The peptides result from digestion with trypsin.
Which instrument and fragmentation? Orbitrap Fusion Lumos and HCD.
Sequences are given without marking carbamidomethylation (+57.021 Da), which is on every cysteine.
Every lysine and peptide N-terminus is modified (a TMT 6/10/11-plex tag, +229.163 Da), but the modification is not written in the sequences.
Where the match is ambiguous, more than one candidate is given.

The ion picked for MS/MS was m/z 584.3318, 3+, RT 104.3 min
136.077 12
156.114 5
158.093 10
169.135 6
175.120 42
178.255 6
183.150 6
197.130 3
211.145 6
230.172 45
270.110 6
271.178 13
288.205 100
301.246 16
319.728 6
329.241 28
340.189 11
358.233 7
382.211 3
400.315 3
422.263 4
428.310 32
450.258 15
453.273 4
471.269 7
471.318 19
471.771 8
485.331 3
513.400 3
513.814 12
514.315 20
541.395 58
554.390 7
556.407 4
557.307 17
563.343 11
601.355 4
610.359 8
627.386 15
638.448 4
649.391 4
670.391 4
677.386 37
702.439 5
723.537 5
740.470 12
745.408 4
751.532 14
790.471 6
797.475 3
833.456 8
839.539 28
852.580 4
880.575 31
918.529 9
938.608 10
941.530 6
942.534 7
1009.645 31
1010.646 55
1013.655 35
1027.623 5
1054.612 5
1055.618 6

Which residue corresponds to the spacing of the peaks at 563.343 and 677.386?
Subtraction gives 114.043, which matches the residue mass of asparagine (N) (114.043).

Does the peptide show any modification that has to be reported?
No modifications to list.

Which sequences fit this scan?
{"GYLNLQYLPGDIR": 0.99}

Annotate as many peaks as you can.
136.08: Imm-Y
158.09: y1-NH3+
175.12: y1+
230.17: intact tag
270.11: int(PGD)
271.18: y2-NH3+
288.21: y2+
422.26: a2+
450.26: b2+
557.31: y5+
563.34: b3+
649.39: a4+
670.39: y6+
677.39: b4+
790.47: b5+
833.46: y7+
918.53: b6+
Likely interfering peptide: VVLPIELR [z=2] - b2+ 428.31, b3+ 541.40, y5+ 627.39, b4+ 638.45, y6+ 740.47, b5+ 751.53, y7+ 839.54, b6+ 880.58